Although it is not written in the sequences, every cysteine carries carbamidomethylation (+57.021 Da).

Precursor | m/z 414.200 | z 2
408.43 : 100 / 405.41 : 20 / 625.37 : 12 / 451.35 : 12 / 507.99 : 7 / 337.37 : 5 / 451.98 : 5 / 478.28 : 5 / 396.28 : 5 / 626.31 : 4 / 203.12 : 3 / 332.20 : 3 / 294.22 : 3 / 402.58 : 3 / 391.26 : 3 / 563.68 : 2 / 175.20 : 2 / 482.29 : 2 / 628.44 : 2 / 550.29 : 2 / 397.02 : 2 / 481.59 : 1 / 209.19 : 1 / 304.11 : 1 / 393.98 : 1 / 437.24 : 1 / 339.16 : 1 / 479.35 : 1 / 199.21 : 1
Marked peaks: y2 at 294.22, y3 at 391.26, y4 at 478.28, y5 at 625.37, b2 at 203.12, b4 at 437.24, b3-H2O at 332.20, a2 at 175.20, precursor-H2O++ at 405.41, y4 iso1 at 479.35, y5 iso1 at 626.31
ID: DSFSPFK
Confidence: 98%
Could also be: -
Mods: none | Cleavages seen: 4 of 6 | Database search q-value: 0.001 | Protein: Autophagy-related protein 2 homolog B (Atg2b, Q80XK6) | Residues: 1000-1006

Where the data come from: This one is from Mus musculus. Conditions of this sample: strain: C57BL/6; material: brain cortex. Proteolysis was carried out with trypsin. Spectra from Orbitrap Fusion Lumos, fragmentation method CID. Expect fragment mass errors of up to 0.5 m/z.